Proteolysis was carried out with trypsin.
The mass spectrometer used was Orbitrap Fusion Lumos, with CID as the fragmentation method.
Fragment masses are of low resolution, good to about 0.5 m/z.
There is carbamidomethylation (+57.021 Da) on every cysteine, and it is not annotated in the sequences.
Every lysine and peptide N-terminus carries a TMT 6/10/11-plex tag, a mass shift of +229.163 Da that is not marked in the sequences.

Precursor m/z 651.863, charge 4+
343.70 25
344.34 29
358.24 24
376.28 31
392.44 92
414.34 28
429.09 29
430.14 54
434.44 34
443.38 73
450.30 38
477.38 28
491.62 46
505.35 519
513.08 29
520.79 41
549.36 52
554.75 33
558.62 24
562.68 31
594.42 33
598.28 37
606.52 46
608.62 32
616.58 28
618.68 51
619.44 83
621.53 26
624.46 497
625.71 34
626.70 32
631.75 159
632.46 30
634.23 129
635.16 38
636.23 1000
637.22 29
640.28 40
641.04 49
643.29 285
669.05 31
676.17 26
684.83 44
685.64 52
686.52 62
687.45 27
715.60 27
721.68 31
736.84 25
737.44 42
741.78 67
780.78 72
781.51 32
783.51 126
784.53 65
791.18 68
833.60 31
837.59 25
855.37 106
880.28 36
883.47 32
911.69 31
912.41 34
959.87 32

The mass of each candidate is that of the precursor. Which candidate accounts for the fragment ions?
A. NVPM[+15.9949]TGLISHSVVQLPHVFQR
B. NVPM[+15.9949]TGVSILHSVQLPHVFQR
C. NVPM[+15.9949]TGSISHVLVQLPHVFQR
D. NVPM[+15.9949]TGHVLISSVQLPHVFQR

Option C, NVPM[+15.9949]TGSISHVLVQLPHVFQR.

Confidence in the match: 99%
Marked peaks: y6++ (392.44), b2 (443.38), y3 (450.30), y4 (549.36), y17-H2O+++ (634.23), y5 (686.52), y6 (783.51), y6 isotope (784.53), b14++ (855.37)